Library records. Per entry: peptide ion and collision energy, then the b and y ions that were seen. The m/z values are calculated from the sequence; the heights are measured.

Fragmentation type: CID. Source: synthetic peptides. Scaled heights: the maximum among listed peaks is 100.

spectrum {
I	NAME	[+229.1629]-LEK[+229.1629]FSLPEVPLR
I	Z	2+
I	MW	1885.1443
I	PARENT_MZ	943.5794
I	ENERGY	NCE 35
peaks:
1402.835;100 [b8]
484.324;95 [y4]
1176.739;67 [b6]
710.420;65 [y6]
707.935;42 [y10(2+)]
1501.903;41 [b9]
701.921;36 [b8(2+)]
829.555;24 [b3]
910.536;23 [y8]
1057.604;22 [y9]
1063.655;22 [b5]
1712.040;21 [b11]
751.455;19 [b9(2+)]
385.256;18 [y3]
1414.862;18 [y10]
772.456;15 [y11(2+)]
1543.905;15 [y11]
976.623;14 [b4]
823.504;12 [y7]
856.524;12 [b11(2+)]
472.297;11 [b2]
588.873;9 [b6(2+)]
799.982;5 [b10(2+)]
343.254;4 [b1]
1273.792;3 [b7]
412.255;2 [y7(2+)]
637.400;2 [b7(2+)]
613.367;1 [y5]
}

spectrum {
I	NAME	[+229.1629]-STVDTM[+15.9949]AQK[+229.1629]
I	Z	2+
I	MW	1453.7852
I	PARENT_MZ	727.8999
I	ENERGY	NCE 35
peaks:
632.345;100 [b4]
823.455;55 [y5]
376.276;22 [y1]
938.481;15 [y6]
517.318;13 [b3]
575.371;12 [y3]
1079.524;12 [b8]
880.428;7 [b6]
1138.598;7 [y8]
317.202;6 [b1]
504.334;6 [y2]
418.250;5 [b2]
733.393;5 [b5]
1037.550;4 [y7]
951.465;2 [b7]
}

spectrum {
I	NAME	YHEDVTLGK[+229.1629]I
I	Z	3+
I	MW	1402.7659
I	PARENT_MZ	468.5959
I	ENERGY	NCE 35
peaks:
636.843;100 [b9(2+)]
546.381;28 [y3]
330.236;24 [y4(2+)]
430.172;18 [b3]
429.703;17 [b7(2+)]
458.214;13 [b8(2+)]
489.360;9 [y2]
745.315;9 [b6]
373.161;5 [b6(2+)]
380.760;5 [y5(2+)]
644.267;3 [b5]
659.465;3 [y4]
545.199;2 [b4]
858.399;2 [b7]
273.694;1 [y3(2+)]
}

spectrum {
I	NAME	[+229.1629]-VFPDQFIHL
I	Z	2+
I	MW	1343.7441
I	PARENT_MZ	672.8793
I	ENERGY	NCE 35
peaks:
607.332;100 [b8(2+)]
1076.598;77 [b7]
688.387;28 [b4]
269.161;27 [y2]
963.514;25 [b6]
816.445;15 [b5]
657.372;12 [y5]
476.307;9 [b2]
329.239;5 [b1]
1016.520;4 [y8]
382.245;3 [y3]
529.313;3 [y4]
869.452;3 [y7]
}

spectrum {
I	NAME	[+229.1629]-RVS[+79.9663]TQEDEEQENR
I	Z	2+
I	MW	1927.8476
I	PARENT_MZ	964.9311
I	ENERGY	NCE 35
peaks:
804.348;100 [y6]
1125.514;53 [b7]
919.375;33 [y7]
1277.524;23 [y10]
546.263;22 [y4]
675.306;19 [y5]
1010.487;17 [b6]
1444.522;15 [y11]
1543.591;14 [y12]
1048.418;13 [y8]
386.271;11 [b1]
877.875;11 [b12(2+)]
1176.476;11 [y9]
485.340;10 [b2]
1254.557;10 [b8]
1383.599;10 [b9]
289.162;8 [y2]
1640.700;8 [b11]
881.444;7 [b5]
753.386;4 [b4]
772.299;3 [y12(2+)]
1754.743;3 [b12]
418.204;2 [y3]
1511.658;1 [b10]
}

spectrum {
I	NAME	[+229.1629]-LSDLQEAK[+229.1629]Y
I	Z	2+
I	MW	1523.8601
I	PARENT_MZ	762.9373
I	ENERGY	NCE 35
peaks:
545.313;100 [b3]
980.561;94 [y6]
672.400;64 [b8(2+)]
610.376;35 [y3]
1182.620;35 [y8]
915.498;32 [b6]
658.397;28 [b4]
739.419;19 [y4]
786.456;16 [b5]
867.477;15 [y5]
343.254;14 [b1]
539.339;14 [y2]
986.536;14 [b7]
1095.588;11 [y7]
430.286;8 [b2]
}

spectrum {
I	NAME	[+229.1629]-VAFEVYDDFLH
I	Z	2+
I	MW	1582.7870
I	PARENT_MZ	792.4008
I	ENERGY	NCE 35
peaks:
1428.725;100 [b10]
1168.572;63 [b8]
775.455;56 [b5]
1315.641;47 [b9]
1053.545;41 [b7]
676.387;27 [b4]
531.256;20 [y4]
938.518;13 [b6]
416.229;12 [y3]
269.161;9 [y2]
329.239;9 [b1]
547.344;8 [b3]
646.283;8 [y5]
809.346;8 [y6]
1255.563;8 [y10]
400.276;7 [b2]
908.415;6 [y7]
1184.526;5 [y9]
628.285;3 [y10(2+)]
1037.457;3 [y8]
519.232;1 [y8(2+)]
592.767;1 [y9(2+)]
}

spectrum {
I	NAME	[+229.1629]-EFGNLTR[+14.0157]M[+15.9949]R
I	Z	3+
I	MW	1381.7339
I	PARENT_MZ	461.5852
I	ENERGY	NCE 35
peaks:
677.346;100 [b4]
604.818;75 [b8(2+)]
512.771;48 [y8(2+)]
531.301;36 [b7(2+)]
563.303;34 [b3]
359.213;30 [b1]
439.237;27 [y7(2+)]
410.727;22 [y6(2+)]
175.119;21 [y1]
506.281;19 [b2]
790.430;18 [b5]
322.154;14 [y2]
353.705;8 [y5(2+)]
891.477;6 [b6]
593.319;4 [y4]
297.163;3 [y4(2+)]
492.271;3 [y3]
246.639;2 [y3(2+)]
}

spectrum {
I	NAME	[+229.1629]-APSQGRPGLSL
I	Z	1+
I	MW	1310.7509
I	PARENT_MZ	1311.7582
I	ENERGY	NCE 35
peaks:
826.473;100 [b6]
1180.664;63 [b10]
1011.558;61 [y10]
827.473;27 [y8]
613.351;24 [b4]
1093.632;20 [b9]
670.372;16 [b5]
699.415;13 [y7]
486.292;10 [y5]
980.547;9 [b8]
485.292;7 [b3]
642.393;6 [y6]
923.526;5 [b7]
914.505;2 [y9]
}

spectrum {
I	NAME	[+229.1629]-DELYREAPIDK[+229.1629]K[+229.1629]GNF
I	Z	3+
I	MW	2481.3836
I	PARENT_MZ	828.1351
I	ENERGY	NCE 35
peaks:
716.370;100 [b10(2+)]
1051.666;41 [y5]
526.337;27 [y5(2+)]
1431.732;14 [b10]
1005.083;9 [y13(2+)]
688.919;6 [y8(2+)]
724.437;6 [y9(2+)]
894.998;6 [b11(2+)]
1069.604;6 [y14(2+)]
345.197;5 [b1]
518.269;5 [b6(2+)]
788.959;5 [y10(2+)]
474.240;4 [b2]
658.856;4 [b9(2+)]
1035.531;4 [b6]
553.788;3 [b7(2+)]
587.324;3 [b3]
694.409;3 [y4]
750.387;3 [b4]
1166.693;3 [y6]
453.748;2 [b5(2+)]
602.314;2 [b8(2+)]
906.488;2 [b5]
1106.568;2 [b7]
1376.830;2 [y8]
1447.867;2 [y9]
583.850;1 [y6(2+)]
640.392;1 [y7(2+)]
867.009;1 [y11(2+)]
948.541;1 [y12(2+)]
}

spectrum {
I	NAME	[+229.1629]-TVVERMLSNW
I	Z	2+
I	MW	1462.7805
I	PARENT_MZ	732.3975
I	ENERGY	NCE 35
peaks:
630.353;100 [b9(2+)]
658.397;47 [b4]
430.286;41 [b2]
573.331;18 [b8(2+)]
529.355;12 [b3]
806.398;12 [y6]
1034.509;12 [y8]
1133.577;12 [y9]
331.218;6 [b1]
407.753;6 [b5(2+)]
529.815;6 [b7(2+)]
935.440;6 [y7]
}

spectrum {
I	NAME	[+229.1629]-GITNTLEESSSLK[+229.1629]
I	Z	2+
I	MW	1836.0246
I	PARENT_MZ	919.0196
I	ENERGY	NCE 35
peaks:
376.276;100 [y1]
750.456;92 [y5]
716.414;83 [b5]
879.498;83 [y6]
1008.541;75 [y7]
1087.583;75 [b8]
829.498;67 [b6]
958.541;67 [b7]
1437.763;67 [y11]
1461.763;58 [b12]
1222.673;50 [y9]
1336.716;50 [y10]
615.366;42 [b4]
1121.625;42 [y8]
576.392;33 [y3]
1174.615;33 [b9]
1348.679;33 [b11]
400.276;25 [b2]
489.360;25 [y2]
504.774;25 [y7(2+)]
663.424;25 [y4]
501.323;17 [b3]
1261.647;17 [b10]
719.385;8 [y11(2+)]
}